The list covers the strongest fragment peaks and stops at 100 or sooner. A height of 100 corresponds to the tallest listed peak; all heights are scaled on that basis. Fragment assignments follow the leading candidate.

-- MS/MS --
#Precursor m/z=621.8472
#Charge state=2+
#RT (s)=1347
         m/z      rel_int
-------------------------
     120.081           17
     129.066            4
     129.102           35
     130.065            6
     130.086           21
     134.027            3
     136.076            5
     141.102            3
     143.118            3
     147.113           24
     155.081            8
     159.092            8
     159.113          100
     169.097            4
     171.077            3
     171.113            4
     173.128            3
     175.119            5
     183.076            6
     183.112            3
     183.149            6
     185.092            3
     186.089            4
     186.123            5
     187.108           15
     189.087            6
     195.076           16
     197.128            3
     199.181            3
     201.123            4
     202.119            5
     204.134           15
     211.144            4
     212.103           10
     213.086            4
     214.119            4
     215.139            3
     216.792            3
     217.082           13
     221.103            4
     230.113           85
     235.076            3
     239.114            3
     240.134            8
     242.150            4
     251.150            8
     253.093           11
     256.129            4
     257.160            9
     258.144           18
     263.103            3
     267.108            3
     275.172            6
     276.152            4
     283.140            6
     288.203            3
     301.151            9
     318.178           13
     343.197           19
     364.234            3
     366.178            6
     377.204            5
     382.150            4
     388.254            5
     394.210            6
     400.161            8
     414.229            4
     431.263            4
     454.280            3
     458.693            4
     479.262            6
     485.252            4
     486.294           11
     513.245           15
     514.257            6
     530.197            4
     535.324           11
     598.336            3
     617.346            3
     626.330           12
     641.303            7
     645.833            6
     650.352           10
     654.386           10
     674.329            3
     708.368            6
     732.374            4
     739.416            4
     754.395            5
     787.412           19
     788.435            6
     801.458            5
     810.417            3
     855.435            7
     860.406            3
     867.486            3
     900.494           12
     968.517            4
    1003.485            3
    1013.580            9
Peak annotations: 120.081: imm. F; 129.102: y1-H2O; 130.086: y1-NH3; 147.113: y1; 202.119: a2; 212.103: b2-H2O; 213.086: b2-NH3; 230.113: b2; 257.160: y2-H2O; 258.144: y2-NH3; 275.172: y2; 343.197: b3; 364.234: int(IIH); 366.178: int(IHD); 388.254: y3; 394.210: y6^2; 400.161: int(HDF); 479.262: int(IIHD); 513.245: int(IHDF); 535.324: y4; 650.352: y5; 708.368: b6; 787.412: y6; 855.435: b7; 900.494: y7; 968.517: b8; 1013.580: y8
Candidates:
* TQIIHDFLQK (confidence 0.99)
Modified residues: none
Explained intensity: 44%
Bond coverage: 8 of 9
Protein: DNA ligase 3 (Lig3, P97386)
Protein positions: 285-294
Order taken from the database: T1-Q2

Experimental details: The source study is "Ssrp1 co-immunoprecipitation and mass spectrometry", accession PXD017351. The sample was obtained from Mus musculus. Sample conditions: strain: E14 embryonic stem cells; material: cells; treatment: control: 3HA tag only (empty pCAG-3HA); extract: anti-HA immunoprecipitation. The protease used was trypsin. The measurements used Q Exactive as the mass spectrometer and HCD for fragmentation.